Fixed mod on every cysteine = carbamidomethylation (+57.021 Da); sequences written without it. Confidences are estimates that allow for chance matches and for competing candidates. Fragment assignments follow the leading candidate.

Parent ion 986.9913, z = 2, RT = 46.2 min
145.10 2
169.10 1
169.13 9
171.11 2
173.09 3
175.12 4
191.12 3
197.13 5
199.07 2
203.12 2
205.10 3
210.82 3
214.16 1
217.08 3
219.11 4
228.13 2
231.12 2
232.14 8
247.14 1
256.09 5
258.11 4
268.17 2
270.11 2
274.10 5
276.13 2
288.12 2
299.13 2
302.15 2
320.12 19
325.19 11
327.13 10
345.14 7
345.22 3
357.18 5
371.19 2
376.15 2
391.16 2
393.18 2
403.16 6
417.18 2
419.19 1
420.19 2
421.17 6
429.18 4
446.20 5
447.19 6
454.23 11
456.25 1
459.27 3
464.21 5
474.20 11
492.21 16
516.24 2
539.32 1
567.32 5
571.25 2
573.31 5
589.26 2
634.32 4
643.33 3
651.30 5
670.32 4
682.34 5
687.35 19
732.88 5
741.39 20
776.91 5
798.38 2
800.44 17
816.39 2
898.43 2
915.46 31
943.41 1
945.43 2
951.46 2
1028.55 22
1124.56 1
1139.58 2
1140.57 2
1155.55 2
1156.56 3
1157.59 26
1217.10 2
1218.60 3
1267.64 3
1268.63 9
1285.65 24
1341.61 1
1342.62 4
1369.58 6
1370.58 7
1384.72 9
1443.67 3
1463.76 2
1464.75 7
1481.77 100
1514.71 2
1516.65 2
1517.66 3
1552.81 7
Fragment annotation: y1 +R (175.12), y2 +G (232.14), y3 +L (345.22), y4 +N (459.27), y5 +N (573.31), y6 +N (687.35), y7 +I (800.44), y8 +D (915.46), y9 +I (1028.55), y10 +E (1157.59), y11 +Q (1285.65), y11 2+ (643.33), y12 +V (1384.72), y13 +P (1481.77), y13 2+ (741.39), y14 +A (1552.81), y14 2+ (776.91), b2 +FG (205.10), b3 +D (320.12), b4 +T (421.17), b5 +A (492.21), b6 +P (589.26), b8 +VQ (816.39), b9 +E (945.43), b14 (1514.71), y8-NH3 (898.43), y10-H2O (1139.58), y10-NH3 (1140.57), y11-H2O (1267.64), y11-H2O 2+ (634.32), y13-H2O (1463.76), y13-NH3 (1464.75), y13-NH3 2+ (732.88), b4-H2O (403.16), b5-H2O (474.20), b6-H2O (571.25), b7-H2O (670.32), b8-H2O (798.38), a4 (393.18), a5 (464.21), internal TA-CO (145.10), internal AP (169.10), internal PV-CO (169.13), internal LG (171.11), internal TA (173.09), internal PV (197.13), internal DT-H2O (199.07), internal DT (217.08), internal VQ (228.13), internal GDT-H2O (256.09), internal QE (258.11), internal APV (268.17), internal DTA-H2O (270.11), internal GDT (274.10), internal DTA (288.12), internal PVQ (325.19), internal GDTA (345.14), internal VQE (357.18), internal QEI (371.19), internal PVQE (454.23), internal IDIN (456.25), internal PVQEI (567.32), internal PVQEID (682.34)
Top candidate: FGDTAPVQEIDINNNLGR (confidence 99%)
Bond coverage: 16 of 17; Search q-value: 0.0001; Organism: Synechocystis sp.; Stretches of unproven order: F1-G2

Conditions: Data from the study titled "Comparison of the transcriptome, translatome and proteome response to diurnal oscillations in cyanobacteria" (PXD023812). The origin of the sample is Synechocystis sp. PCC 6803 substr. GT-I. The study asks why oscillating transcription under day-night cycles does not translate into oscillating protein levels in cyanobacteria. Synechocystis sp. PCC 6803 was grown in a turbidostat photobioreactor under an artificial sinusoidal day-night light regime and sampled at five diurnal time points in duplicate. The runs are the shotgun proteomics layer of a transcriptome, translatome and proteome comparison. Proteins were proteolysed with trypsin. Recorded with HCD fragmentation (instrument: Q Exactive HF).